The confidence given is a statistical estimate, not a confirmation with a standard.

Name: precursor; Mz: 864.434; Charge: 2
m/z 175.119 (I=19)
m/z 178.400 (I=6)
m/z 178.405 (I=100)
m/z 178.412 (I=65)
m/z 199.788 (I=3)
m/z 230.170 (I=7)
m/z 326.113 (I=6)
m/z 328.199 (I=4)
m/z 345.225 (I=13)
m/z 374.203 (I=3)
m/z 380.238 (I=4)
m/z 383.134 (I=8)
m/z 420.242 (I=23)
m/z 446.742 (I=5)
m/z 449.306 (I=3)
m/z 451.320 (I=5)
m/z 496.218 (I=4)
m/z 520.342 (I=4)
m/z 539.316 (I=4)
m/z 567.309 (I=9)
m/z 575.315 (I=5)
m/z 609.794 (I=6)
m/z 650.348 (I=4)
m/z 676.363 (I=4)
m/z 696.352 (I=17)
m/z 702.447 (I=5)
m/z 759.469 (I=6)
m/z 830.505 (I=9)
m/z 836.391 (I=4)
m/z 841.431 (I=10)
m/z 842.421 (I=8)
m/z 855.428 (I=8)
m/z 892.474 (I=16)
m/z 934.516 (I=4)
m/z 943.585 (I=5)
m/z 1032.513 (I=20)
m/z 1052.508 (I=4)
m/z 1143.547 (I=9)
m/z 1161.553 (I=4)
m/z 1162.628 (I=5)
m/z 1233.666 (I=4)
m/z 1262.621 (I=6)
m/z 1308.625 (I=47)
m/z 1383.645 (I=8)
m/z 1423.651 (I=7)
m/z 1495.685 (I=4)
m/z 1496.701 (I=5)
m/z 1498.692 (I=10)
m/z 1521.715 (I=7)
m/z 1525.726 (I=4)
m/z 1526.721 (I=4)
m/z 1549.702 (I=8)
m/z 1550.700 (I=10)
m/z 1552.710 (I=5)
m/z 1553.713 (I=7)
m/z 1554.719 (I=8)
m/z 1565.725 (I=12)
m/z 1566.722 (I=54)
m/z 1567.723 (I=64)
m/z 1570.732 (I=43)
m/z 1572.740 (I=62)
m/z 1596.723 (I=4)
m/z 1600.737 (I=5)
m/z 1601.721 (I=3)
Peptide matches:
1. (+304.21)-DFT(+27.99)PVC(+57.02)TTELGR	90%
Mods: a TMTpro tag on the N-terminus, formylation on T3 and carbamidomethylation on C6
Chemical formula: C68[13C]7H119N17[15N]2O25S
Intensity explained: 26%
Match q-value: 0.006
Neutral mass: 1726.853 Da
Peak identities:
m/z 175.119: y1
m/z 345.225: y3
m/z 575.315: y5
m/z 676.363: y6
m/z 836.391: y7
m/z 1032.513: y9
m/z 1161.553: y10
m/z 1308.625: y11
m/z 420.242: b1
m/z 567.309: b2
m/z 696.352: b3
m/z 892.474: b5
m/z 1052.508: b6
m/z 1383.645: b9
m/z 328.199: y3-17
m/z 1143.547: y10-18
m/z 539.316: a2
m/z 855.428: precursor-18(2+)

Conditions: In terms of species, the sample is from Homo sapiens. Experimental condition: strain: HCT116; material: cell lysate; extract: soluble fraction after 48-58 °C heat gradient; multiplexed treatments: water control, O-acetyl-ADP-ribose, ADP-ribose, nicotinamide, NAD, AMP (1 mM each). Proteins were digested with trypsin. The measurements used Orbitrap Fusion Lumos as the mass spectrometer and HCD for fragmentation.